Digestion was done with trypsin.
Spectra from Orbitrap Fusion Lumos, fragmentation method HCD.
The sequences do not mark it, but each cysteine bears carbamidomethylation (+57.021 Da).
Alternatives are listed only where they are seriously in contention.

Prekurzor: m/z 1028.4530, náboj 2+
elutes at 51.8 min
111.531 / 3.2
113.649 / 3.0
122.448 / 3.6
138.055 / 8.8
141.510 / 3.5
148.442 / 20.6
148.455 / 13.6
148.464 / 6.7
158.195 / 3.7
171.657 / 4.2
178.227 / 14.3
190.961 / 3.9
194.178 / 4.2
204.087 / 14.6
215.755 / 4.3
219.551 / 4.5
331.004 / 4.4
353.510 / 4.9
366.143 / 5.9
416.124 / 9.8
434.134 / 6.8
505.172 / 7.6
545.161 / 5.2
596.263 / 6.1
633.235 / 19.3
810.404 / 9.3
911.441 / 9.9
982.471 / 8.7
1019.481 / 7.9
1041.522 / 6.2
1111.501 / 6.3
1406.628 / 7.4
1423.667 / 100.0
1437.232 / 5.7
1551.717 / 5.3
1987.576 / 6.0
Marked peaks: 596.263 is y(4), 810.404 is y(6) +TL, 911.441 is y(7) +T, 982.471 is y(8) +A, 1423.667 is y(12), 1551.717 is y(13) +Q, 434.134 is b(4), 505.172 is b(5) +A, 633.235 is b(6) +Q, 1406.628 is y(12)-NH3, 416.124 is b(4)-H2O
Peptide call: CGSEAQPSQEATTLNCFR
ID confidence: very likely
Calculated mass: 2054.8786 Da
Matched intensity: 53%
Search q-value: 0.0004
Observed mass: 2054.891 Da
Residues the ladder does not order: C1-E4, P7-E10, T13-L14, N15-R18